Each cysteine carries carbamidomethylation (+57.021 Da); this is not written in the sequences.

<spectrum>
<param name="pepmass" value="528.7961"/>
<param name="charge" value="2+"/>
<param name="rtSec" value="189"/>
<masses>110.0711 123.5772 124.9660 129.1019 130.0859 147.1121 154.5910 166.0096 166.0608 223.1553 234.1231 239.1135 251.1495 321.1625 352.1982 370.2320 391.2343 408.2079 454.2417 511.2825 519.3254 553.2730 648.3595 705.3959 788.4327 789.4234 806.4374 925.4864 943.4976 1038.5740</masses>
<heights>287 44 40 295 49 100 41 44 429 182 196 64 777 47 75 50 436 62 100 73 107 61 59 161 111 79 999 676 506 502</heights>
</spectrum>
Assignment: IHTGEKPFK
Chance of being right: 0.80
Could also be: LHTGEKPFK 0.20
Peak assignments, taking the likeliest candidate:
ion	m/z
imm H	110.0711
y(1)-H2O	129.1019
y(1)-NH3	130.0859
y(1)	147.1121
a(2)	223.1553
internal HT	239.1135
b(2)	251.1495
b(3)	352.1982
y(3)	391.2343
y(4)	519.3254
y(5)	648.3595
y(6)	705.3959
y(7)-H2O	788.4327
y(7)-NH3	789.4234
y(7)	806.4374
y(8)-H2O	925.4864
y(8)	943.4976

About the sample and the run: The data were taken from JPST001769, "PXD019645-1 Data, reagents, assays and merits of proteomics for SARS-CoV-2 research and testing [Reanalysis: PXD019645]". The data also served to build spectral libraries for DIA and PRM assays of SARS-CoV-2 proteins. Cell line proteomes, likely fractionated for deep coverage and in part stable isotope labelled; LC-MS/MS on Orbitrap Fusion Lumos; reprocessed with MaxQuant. Protease for the digest: trypsin. Data were collected on Orbitrap Fusion Lumos.